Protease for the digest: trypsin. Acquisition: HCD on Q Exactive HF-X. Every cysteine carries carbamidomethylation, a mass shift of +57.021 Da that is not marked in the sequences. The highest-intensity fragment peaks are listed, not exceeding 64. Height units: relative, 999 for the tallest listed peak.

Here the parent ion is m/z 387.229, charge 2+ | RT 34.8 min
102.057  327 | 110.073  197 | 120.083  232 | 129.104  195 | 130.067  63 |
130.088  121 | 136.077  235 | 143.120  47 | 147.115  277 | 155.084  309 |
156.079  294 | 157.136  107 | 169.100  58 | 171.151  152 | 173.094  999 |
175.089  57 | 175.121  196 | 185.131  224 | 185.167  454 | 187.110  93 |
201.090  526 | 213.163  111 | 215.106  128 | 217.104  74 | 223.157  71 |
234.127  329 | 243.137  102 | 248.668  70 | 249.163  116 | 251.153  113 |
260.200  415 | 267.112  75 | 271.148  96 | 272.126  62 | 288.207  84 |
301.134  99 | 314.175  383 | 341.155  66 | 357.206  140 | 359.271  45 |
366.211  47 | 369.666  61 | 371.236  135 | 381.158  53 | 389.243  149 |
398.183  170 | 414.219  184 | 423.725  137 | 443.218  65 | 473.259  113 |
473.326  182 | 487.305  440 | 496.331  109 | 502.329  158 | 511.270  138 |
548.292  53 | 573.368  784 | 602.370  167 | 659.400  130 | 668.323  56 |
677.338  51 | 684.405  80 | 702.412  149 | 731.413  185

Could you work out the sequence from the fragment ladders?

The 2+ precursor at m/z 387.229 corresponds to a neutral mass of 772.443 Da.

y-ion series, C-terminus onward, starting at 19.018 (water plus a proton):
y1 147.115: +128.097 = K
y2 260.200: +113.085 = L/I
y3 389.243: +129.043 = E
y4 502.329: +113.086 = L/I
y5 573.368: +71.039 = A
y6 702.412: +129.044 = E
The whole peptide (MH+) lies 71.04 above the last y ion, matching A

b ions in order from the N-terminus, measured from a proton (1.007):
b2 201.090: +200.083 = a gap (could be A + E, in either order)
b3 272.126: +71.036 = A

The peptide AEALEIK is the match, with a theoretical mass of 772.433 Da. The mass differences alone cannot distinguish L from I.

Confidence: near certain
Annotated peaks:
147.115 y1
260.200 y2
389.243 y3
502.329 y4
573.368 y5
702.412 y6
201.090 b2
272.126 b3
129.104 y1-H2O
130.088 y1-NH3
371.236 y3-H2O
684.405 y6-H2O
173.094 a2
314.175 internal-EAL
443.218 internal-EALE
102.057 imm(E)